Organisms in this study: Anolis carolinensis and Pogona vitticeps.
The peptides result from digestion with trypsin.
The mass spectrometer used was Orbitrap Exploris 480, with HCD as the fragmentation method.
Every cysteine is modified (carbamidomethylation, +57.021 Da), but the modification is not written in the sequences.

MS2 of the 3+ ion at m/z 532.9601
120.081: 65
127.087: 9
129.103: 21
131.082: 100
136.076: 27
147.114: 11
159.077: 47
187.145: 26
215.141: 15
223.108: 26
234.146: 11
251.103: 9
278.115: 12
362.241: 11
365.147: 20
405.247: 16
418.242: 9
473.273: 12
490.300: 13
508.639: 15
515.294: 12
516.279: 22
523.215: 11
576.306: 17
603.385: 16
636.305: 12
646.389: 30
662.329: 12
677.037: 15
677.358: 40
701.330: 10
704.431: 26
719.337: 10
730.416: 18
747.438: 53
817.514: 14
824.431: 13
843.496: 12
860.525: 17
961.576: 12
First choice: SASYNLTLTLQK(carb)SK
Probability: 85%
Also possible: none close
Monoisotopic mass: 1595.8519 Da; Precursor mass error: +4.1 ppm; Matched intensity: 65%; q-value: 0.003; Taxon: Pogona vitticeps; Precursor neutral mass: 1595.858 Da
Annotated peaks:
120.081: 65 <unassigned>
127.087: 9 <unassigned>
129.103: 21 <y1-H2O>
131.082: 100 <a2>
136.076: 27 <immonium Y>
147.114: 11 <y1>
159.077: 47 <b2>
187.145: 26 <LT-CO internal>
215.141: 15 <LT internal>
223.108: 26 <SY-CO internal>
234.146: 11 <y2>
251.103: 9 <SY internal>
278.115: 12 <YN internal>
362.241: 11 <unassigned>
365.147: 20 <SYN internal>
405.247: 16 <y3>
418.242: 9 <unassigned>
473.273: 12 <unassigned>
490.300: 13 <unassigned>
508.639: 15 <unassigned>
515.294: 12 <y4-H2O>
516.279: 22 <y4-NH3>
523.215: 11 <b5>
576.306: 17 <unassigned>
603.385: 16 <unassigned>
636.305: 12 <b6>
646.389: 30 <y5>
662.329: 12 <unassigned>
677.037: 15 <unassigned>
677.358: 40 <unassigned>
701.330: 10 <unassigned>
704.431: 26 <unassigned>
719.337: 10 <b7-H2O>
730.416: 18 <y6-NH3>
747.438: 53 <y6>
817.514: 14 <unassigned>
824.431: 13 <unassigned>
843.496: 12 <y7-NH3>
860.525: 17 <y7>
961.576: 12 <y8>